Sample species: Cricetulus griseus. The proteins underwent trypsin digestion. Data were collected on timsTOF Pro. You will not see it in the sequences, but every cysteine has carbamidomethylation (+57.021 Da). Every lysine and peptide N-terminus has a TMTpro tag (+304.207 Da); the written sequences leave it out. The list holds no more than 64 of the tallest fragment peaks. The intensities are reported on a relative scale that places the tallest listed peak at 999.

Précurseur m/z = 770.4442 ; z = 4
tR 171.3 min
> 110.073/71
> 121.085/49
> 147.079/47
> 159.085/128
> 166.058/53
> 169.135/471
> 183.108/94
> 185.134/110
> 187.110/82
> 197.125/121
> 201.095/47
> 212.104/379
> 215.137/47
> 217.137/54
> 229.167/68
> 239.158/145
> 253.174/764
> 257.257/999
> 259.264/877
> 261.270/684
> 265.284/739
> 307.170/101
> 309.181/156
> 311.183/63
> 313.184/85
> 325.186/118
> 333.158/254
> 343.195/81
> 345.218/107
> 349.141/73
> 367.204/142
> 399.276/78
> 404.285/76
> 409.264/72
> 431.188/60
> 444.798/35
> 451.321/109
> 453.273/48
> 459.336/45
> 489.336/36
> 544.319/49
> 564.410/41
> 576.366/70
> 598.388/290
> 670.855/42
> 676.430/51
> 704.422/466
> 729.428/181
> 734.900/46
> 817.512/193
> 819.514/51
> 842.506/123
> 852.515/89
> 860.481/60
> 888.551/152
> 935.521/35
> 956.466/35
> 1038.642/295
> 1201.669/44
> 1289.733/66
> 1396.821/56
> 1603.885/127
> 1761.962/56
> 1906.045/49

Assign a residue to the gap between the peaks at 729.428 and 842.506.
Between the peaks lies a gap of 113.078, matching leucine or isoleucine (L/I), for which the residue mass is 113.084.

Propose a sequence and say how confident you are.
VTAQLAQADSSQVPNLIPVLMFK (firm, 99%)

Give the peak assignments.
b1: 404.285
y1: 451.321
b3: 576.366
y2: 598.388
a4: 676.430
b4: 704.422
y3: 729.428
b5: 817.512
y4: 842.506
b6: 888.551
y6: 1038.642
b13: 1603.885

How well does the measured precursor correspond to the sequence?
+1.1 ppm, based on a calculated m/z of 770.4434.

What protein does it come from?
Focadhesin (Focad, A0A8C2MMF3), residues 474 to 496.

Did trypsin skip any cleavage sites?
There are none.

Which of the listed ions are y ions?
y1, y2, y3, y4 and y6.